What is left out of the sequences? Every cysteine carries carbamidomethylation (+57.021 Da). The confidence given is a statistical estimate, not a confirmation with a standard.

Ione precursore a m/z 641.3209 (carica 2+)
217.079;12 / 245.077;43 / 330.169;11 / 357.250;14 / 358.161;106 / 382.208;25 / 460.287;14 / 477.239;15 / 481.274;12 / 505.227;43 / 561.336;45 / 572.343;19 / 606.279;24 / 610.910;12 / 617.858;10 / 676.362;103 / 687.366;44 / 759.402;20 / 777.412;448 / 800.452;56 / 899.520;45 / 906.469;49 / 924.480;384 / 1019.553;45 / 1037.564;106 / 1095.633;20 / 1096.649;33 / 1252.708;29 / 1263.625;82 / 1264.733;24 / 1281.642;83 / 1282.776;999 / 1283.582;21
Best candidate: DELFTDTK[hydroxyisobutyryl]AR (probable, 90%)
Elemental formula: C55H88N14O21 | Calculated mass: 1280.6248 Da | Precursor error: +1.9 ppm | Explained intensity: 51% | Bonds covered: 6 of 9 | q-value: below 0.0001 | Neutral mass: 1280.627 Da
Peak labels: 460.287 is y3 | 561.336 is y4 | 676.362 is y5 | 777.412 is y6 | 924.480 is y7 | 1037.564 is y8 | 245.077 is b2 | 358.161 is b3 | 505.227 is b4 | 606.279 is b5 | 759.402 is y6-H2O | 906.469 is y7-H2O | 1019.553 is y8-H2O | 217.079 is a2 | 330.169 is a3 | 1281.642 is p

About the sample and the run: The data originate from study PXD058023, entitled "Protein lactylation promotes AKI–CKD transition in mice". organism=Mus musculus. Conditions of this sample: material: kidney. The protein sample was treated with trypsin for digestion. MS instrument: timsTOF Pro. Fragments with a clear isotope pattern were recalculated as singly charged ions.